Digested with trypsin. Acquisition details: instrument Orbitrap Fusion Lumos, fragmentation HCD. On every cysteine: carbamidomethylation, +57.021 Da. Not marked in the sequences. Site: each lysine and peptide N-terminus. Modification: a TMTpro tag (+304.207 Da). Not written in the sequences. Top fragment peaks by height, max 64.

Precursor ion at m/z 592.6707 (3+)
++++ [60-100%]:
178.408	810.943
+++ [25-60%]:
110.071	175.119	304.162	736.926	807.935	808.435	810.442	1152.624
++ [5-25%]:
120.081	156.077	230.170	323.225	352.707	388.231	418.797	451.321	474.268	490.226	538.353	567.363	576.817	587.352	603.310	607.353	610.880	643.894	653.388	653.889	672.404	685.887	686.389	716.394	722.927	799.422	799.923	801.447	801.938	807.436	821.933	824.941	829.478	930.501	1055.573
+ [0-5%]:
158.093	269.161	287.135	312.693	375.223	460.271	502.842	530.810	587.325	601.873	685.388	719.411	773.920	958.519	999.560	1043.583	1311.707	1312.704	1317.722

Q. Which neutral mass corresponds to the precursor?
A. It is 1774.990 Da, since (m/z − 1.00728) × 3 gives that value.

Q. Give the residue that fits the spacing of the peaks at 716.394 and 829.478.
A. Gap of 113.084 observed, consistent with residue mass 113.084 for leucine or isoleucine (L/I).

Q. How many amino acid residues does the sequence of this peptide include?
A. Peptide length = 12 residues.

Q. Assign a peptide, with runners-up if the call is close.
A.
#1 YRPPELLLGEER 99%

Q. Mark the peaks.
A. y1-NH3 (158.093); y1 (175.119); y2-NH3 (287.135); y2 (304.162); b2++ (312.693); b3-NH3++ (352.707); b5++ (474.268); y4 (490.226); b6++ (530.810); y10++ (576.817); b7++ (587.352); y5 (603.310); b2-NH3 (607.353); b8++ (643.894); b9++ (672.404); y6 (716.394); b10++ (736.926); b11++ (801.447); y7 (829.478); b5-NH3 (930.501); y8 (958.519); b6-NH3 (1043.583); y9 (1055.573); y10 (1152.624)

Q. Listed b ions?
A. b2, b5, b6, b7, b8, b9, b10 and b11.

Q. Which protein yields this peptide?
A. Cyclin-dependent kinase 12 (CDK12, Q9NYV4), residues 901 to 912; the same sequence is also encoded elsewhere (other genes: 1).

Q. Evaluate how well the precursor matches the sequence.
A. The m/z calculates to 592.6707, so the error is 0.0 ppm.

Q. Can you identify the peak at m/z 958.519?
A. m/z 958.519, ion y8, the last 8 residues (ELLLGEER), charge 1+.